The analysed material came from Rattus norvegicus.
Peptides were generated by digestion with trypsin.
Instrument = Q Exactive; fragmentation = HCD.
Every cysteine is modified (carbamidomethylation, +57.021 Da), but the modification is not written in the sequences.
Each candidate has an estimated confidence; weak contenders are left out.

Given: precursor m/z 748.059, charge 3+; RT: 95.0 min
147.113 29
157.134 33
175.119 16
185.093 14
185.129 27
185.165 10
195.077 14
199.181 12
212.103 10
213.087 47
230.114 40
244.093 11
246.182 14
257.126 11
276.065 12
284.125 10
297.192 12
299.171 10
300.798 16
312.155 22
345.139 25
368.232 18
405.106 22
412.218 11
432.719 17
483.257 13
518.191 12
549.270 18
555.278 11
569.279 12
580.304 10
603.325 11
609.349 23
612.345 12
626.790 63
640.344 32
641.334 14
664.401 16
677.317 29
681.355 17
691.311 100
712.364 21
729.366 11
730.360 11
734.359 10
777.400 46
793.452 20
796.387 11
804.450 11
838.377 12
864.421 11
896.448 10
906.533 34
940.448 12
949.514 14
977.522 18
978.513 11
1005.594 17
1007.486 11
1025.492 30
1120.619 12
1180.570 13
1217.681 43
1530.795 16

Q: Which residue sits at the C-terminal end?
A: Lysine, symbol K.

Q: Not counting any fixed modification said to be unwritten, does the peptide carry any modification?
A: Modified: yes (deamidation on N9).

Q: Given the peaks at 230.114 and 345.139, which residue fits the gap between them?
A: The gap is 115.025, which matches aspartate (D), residue mass 115.027.

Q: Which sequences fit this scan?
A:
1. TQDPAKAPN(deam)TPDVLEIEFKK (0.90)

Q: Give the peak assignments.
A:
- 147.113: y1
- 664.401: y5
- 793.452: y6
- 906.533: y7
- 1005.594: y8
- 1120.619: y9
- 1217.681: y10
- 609.349: y10 2+
- 1530.795: y13
- 949.514: y17 2+
- 230.114: b2
- 345.139: b3
- 641.334: b6
- 712.364: b7
- 1025.492: b10
- 212.103: b2-H2O
- 213.087: b2-NH3
- 312.155: b6-H2O 2+
- 1007.486: b10-H2O
- 284.125: internal DPA
- 297.192: internal PAK
- 368.232: internal PAKA
- 412.218: internal DPAK

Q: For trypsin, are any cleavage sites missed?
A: Total missed: 2 (after K6 and K19).

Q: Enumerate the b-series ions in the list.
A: b2, b3, b6, b7 and b10.